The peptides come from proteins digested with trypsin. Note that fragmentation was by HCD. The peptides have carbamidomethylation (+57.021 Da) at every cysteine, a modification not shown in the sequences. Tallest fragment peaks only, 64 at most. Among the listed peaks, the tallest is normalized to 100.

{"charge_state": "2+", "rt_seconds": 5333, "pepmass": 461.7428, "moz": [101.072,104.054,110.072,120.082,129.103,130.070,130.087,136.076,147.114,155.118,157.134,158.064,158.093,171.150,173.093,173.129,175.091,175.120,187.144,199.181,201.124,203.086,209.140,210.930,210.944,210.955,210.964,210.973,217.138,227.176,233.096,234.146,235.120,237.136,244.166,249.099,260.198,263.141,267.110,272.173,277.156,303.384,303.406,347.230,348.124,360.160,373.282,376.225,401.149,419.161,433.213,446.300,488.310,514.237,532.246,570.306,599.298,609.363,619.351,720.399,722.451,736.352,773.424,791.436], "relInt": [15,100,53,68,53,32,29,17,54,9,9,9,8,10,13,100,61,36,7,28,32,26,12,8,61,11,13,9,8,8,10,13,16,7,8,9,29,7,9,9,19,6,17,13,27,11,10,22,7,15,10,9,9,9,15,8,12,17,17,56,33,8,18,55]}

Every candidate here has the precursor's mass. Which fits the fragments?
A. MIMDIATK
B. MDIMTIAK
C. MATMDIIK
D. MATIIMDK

The answer is C, MATMDIIK.

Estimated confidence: confident
Peak assignments: 104.054 [immonium M], 129.103 [y1-H2O+], 130.087 [y1-NH3+], 147.114 [y1+], 175.091 [a2+], 203.086 [b2+], 260.198 [y2+], 348.124 [internal-TMD], 360.160 [internal-MDI], 373.282 [y3+], 419.161 [internal-ATMD], 488.310 [y4+], 619.351 [y5+], 720.399 [y6+], 773.424 [y7-H2O+], 791.436 [y7+]